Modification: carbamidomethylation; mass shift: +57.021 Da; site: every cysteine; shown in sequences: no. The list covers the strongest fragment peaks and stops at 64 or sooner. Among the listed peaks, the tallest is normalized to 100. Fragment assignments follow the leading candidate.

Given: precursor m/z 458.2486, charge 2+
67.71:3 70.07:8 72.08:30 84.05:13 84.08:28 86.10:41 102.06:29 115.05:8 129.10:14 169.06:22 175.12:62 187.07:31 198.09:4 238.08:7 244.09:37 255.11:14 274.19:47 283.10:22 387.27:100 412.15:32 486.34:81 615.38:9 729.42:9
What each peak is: 175.12 = y1 +R; 274.19 = y2 +V; 387.27 = y3 +L; 486.34 = y4 +V; 615.38 = y5 +E; 729.42 = y7 +GG; 187.07 = b2 +EG; 244.09 = b3 +G; 169.06 = b2-H2O; 283.10 = b4-H2O; 412.15 = b5-H2O; 102.06 = a1; 115.05 = int. GG; 72.08 = immonium V; 84.05 = immonium E-H2O; 86.10 = immonium L/I
Possible identities:
  EGGGEVLVR, almost certain, 99%
Mods: none
Monoisotopic mass: 914.4821 Da
Mass error: +0.5 ppm
Matched intensity: 88%
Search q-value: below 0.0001
From protein: Siroheme synthase (cysG, Q88FT3)
Location: 55-63
Species: Pseudomonas putida
Measured neutral mass: 914.483 Da

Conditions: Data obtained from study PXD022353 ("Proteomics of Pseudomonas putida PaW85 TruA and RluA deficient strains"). The specimen is from Pseudomonas putida KT2440. Recorded for this sample: strain: PaW85 (KT2440 isogenic); material: whole cells; genotype: rluA deletion; medium: M9 glucose + casamino acids; time: mid-log phase. Protease: trypsin. Note that the instrument was LTQ Orbitrap XL.